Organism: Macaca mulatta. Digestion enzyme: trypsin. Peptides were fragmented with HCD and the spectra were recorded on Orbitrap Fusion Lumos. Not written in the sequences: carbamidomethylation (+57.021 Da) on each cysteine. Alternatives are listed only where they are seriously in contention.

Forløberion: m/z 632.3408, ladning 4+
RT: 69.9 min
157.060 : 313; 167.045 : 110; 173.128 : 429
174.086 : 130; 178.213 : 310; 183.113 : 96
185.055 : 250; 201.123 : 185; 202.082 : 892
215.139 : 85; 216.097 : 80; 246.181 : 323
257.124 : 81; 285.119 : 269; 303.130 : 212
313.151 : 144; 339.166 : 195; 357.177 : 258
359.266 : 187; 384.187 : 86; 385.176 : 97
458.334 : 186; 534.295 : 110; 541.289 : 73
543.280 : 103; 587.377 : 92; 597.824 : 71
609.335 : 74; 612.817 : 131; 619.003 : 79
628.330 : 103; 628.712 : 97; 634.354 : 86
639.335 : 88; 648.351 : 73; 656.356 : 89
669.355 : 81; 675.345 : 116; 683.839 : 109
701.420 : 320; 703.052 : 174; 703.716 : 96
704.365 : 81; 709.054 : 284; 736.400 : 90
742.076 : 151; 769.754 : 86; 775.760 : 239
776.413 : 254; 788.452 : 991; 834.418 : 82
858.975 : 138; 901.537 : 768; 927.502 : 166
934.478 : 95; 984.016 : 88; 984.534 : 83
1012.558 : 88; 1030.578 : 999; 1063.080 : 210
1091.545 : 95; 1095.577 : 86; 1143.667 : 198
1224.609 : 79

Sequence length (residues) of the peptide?
A total of 23 residues.

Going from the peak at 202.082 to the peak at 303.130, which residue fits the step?
It works out to 101.048, which fits threonine (T) (residue mass 101.048).

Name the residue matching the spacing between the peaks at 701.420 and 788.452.
The gap equals 87.032 and corresponds to serine (S), which has a residue mass of 87.032.

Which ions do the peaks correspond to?
246.181,y2 +VK
359.266,y3 +I
458.334,y4 +V
587.377,y5 +E
701.420,y6 +N
788.452,y7 +S
901.537,y8 +L
1030.578,y9 +E
1143.667,y10 +L
858.975,y15^2+
927.502,y16^2+ +H
1063.080,y19^2+ +ASL
709.054,y19^3+
742.076,y20^3+ +V
775.760,y21^3+ +T
202.082,b2 +SN
303.130,b3 +T
185.055,b2-NH3
285.119,b3-H2O
384.187,b4-H2O
385.176,b4-NH3
683.839,b13-NH3^2+
174.086,a2
173.128,int TV-CO
183.113,int TV-H2O
201.123,int TV
215.139,int TL
216.097,int NT

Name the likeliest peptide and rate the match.
SNTVASLHTEKNTLELSNEVIVK 99%

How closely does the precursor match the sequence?
Compared with the calculated m/z (632.3407), the error amounts to +0.2 ppm.

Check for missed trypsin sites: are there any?
Yes: after K11 (1 in all).

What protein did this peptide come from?
Apolipoprotein B-100 (APOB, F7CEU1), residues 2850 to 2872; the same sequence is also encoded elsewhere (other genes: 1).

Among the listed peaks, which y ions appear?
y2, y3, y4, y5, y6, y7, y8, y9, y10, y15, y16, y19, y20 and y21.